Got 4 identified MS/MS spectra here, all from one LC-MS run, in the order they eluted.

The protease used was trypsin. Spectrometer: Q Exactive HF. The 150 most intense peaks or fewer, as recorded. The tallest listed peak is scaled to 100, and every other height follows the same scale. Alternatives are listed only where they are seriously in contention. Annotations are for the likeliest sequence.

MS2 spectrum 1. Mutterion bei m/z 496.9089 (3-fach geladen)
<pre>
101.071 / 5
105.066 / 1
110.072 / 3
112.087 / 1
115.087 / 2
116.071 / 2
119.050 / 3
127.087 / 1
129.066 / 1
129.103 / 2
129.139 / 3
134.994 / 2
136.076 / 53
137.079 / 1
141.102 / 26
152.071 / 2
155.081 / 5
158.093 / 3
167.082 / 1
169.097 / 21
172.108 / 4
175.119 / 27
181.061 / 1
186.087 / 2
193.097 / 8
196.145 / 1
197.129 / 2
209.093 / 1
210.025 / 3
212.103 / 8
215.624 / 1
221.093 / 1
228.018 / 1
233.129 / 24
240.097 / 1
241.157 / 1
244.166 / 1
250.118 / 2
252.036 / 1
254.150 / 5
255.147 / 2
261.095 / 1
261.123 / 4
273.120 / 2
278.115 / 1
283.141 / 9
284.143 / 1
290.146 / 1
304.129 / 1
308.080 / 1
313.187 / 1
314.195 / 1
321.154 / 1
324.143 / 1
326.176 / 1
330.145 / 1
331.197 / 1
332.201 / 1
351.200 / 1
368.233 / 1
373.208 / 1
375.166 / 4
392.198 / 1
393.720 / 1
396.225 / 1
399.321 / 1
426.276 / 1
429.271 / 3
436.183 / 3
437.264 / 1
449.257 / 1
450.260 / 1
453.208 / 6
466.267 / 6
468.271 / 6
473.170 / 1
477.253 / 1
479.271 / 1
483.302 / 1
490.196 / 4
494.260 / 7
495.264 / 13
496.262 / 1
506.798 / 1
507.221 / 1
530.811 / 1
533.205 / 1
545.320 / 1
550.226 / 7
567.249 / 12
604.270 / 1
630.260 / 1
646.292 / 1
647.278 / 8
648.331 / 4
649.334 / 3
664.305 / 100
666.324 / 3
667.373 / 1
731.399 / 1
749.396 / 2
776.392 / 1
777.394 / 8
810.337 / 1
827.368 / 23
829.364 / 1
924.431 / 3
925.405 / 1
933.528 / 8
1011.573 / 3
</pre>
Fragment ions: y1 +R = 175.119; y2 +D = 290.146; y7(2+) = 495.264; b5 = 647.278; b6 +Y = 810.337; y1-NH3 = 158.093; y2-NH3 = 273.120; b2-NH3 = 240.097; a1 = 101.071; imm R-NH3 = 112.087; imm Y = 136.076; imm Y iso1 = 137.079
Top hit: QQDQFYYLLDR (probable)

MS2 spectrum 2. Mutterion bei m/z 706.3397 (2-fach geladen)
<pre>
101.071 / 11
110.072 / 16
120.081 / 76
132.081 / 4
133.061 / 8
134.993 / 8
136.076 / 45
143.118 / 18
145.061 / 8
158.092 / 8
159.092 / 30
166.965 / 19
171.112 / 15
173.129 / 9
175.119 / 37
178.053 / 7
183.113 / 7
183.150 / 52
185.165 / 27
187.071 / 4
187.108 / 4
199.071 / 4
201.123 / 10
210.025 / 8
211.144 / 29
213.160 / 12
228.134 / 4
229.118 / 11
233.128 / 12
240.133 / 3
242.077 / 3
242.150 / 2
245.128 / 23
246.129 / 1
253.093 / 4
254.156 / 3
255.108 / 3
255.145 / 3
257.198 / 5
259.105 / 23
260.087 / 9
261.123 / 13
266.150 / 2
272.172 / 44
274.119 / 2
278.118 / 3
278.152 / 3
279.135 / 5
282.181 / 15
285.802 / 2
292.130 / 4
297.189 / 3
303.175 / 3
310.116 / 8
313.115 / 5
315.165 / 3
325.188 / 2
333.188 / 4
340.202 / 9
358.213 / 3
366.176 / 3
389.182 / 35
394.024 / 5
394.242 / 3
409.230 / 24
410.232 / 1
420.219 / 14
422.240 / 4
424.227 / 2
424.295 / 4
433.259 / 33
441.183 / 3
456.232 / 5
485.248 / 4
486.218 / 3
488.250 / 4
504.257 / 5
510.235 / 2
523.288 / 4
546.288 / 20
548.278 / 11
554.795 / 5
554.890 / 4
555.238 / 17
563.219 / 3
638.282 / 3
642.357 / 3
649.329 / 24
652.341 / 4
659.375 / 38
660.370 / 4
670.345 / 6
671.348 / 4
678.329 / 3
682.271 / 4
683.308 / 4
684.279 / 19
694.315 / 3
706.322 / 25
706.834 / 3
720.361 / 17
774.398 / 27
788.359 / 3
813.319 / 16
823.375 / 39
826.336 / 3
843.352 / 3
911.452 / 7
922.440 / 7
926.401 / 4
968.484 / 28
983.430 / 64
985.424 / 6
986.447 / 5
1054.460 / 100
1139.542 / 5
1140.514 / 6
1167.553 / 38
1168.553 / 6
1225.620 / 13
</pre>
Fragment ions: y1 +R = 175.119; y3 +YC = 441.183; y4 +N = 555.238; y5 +E = 684.279; y6 +E = 813.319; y7 +L = 926.401; y8 +G = 983.430; y9 +A = 1054.460; y10 +L = 1167.553; b2 +FP = 245.128; b3 +L = 358.213; y1-NH3 = 158.092; b3-H2O = 340.202; int. LAG = 242.150; int. PLA = 282.181; int. LEEN = 486.218; imm F = 120.081; imm Y = 136.076; y10 iso1 = 1168.553
Top hit: FPLAGLEENYCR (probable)

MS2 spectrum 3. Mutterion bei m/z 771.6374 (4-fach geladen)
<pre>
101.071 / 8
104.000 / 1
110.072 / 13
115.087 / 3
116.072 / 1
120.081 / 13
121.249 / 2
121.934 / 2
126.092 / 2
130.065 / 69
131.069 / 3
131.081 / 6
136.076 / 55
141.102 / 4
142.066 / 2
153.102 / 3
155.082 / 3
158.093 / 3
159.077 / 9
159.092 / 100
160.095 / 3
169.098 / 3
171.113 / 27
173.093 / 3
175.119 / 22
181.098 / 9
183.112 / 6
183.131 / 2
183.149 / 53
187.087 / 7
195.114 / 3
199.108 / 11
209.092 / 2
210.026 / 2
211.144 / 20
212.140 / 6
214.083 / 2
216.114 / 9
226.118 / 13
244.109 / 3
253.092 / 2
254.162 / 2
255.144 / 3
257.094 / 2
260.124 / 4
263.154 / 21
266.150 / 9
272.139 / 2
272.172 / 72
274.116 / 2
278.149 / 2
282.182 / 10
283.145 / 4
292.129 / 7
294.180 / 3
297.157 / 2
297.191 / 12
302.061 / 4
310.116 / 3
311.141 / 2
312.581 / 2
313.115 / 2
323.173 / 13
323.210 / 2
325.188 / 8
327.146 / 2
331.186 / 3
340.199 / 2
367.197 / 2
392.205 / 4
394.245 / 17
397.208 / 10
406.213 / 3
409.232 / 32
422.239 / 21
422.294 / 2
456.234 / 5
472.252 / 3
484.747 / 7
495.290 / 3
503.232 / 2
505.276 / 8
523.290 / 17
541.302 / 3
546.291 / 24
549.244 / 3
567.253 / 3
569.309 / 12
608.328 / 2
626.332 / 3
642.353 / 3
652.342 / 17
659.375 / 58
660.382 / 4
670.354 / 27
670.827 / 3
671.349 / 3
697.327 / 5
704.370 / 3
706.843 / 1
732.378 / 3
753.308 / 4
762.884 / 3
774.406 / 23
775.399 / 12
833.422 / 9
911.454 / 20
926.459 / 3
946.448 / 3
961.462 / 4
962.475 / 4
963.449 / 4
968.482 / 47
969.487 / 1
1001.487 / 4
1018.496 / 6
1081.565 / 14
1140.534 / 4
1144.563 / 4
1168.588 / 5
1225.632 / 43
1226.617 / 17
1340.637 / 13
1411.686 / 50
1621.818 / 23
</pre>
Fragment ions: y1 +R = 175.119; y2 +P = 272.172; y3 +H = 409.232; y4 +H = 546.291; y5 +I = 659.375; y6 +D = 774.406; y7 +H = 911.454; y7(2+) = 456.234; y8 +G = 968.482; y8(2+) = 484.747; y9 +L = 1081.565; y10 +S = 1168.588; y11 +G = 1225.632; b2 +TP = 199.108; b4 +PA = 367.197; b6 +GV = 523.290; b7 +F = 670.354; b8 +Y = 833.422; b10 +QG = 1018.496; y1-NH3 = 158.093; y2-H2O = 254.162; y2-NH3 = 255.144; y3-NH3 = 392.205; y5-NH3 = 642.353; b2-H2O = 181.098; b3-H2O = 278.149; b5-H2O = 406.213; b6-H2O = 505.276; b7-H2O = 652.342; b10-NH3 = 1001.487; a2 = 171.113; a6 = 495.290; int. SA-CO = 131.081; int. PA-CO = 141.102; int. AT-H2O = 155.082; int. SA = 159.077; int. PA = 169.098; int. AT = 173.093; int. PI-CO = 183.149; int. PP = 195.114; int. PI = 211.144; int. GW-CO = 216.114; int. PAG = 226.118; int. GW = 244.109; int. HD = 253.092; int. SAT = 260.124; int. PPA = 266.150; int. WS = 274.116; int. PIA = 282.182; int. FY-CO = 283.145; int. YQ = 292.129; int. GHD = 310.116; int. FY = 311.141; int. PPAG = 323.173; int. PAGV = 325.188; int. PPAGV = 422.239; int. PAGVF = 472.252; int. PPAGVF = 569.309; imm Q = 101.071; imm H = 110.072; imm F = 120.081; imm Y = 136.076; imm W = 159.092; imm W iso1 = 160.095; y5 iso1 = 660.382; y8 iso1 = 969.487
Top hit: TPPAGVFYQGWSATPIANGSLGHDIHHPR (confident)

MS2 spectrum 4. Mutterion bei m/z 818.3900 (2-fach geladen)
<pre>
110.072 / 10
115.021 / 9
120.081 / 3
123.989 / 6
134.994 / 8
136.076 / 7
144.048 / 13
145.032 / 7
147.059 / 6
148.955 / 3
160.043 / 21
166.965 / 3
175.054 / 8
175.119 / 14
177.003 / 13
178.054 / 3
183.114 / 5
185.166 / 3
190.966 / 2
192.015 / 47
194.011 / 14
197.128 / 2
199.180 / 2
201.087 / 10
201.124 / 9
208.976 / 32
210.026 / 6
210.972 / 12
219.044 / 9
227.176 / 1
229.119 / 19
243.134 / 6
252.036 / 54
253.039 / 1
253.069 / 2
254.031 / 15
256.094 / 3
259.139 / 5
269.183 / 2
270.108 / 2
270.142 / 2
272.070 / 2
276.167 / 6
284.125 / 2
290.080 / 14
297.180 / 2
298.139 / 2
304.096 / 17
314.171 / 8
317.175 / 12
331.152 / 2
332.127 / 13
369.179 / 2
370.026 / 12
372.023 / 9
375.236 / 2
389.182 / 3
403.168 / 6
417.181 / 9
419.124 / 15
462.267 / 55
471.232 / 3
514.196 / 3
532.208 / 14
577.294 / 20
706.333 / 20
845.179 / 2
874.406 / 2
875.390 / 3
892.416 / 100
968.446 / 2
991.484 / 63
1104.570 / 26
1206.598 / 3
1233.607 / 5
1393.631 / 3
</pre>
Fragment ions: y1 +R = 175.119; y2 +T = 276.167; y3 +V = 375.236; y4 +S = 462.267; y5 +D = 577.294; y6 +E = 706.333; y7 +W = 892.416; y8 +V = 991.484; y9 +L = 1104.570; y10 +E = 1233.607; b2 +LD = 229.119; b3 +C = 332.127; b4 +A = 403.168; b5 +E = 532.208; y2-NH3 = 259.139; y7-H2O = 874.406; y7-NH3 = 875.390; b5-H2O = 514.196; a2 = 201.124; int. CA-CO = 147.059; int. CA = 175.054; int. AE = 201.087; int. DC = 219.044; int. EL = 243.134; int. DCA = 290.080; int. CAE = 304.096; int. AEL = 314.171; int. CAEL = 417.181; int. DCAE = 419.124
Top hit: LDCAELVWEDSVTR (probable)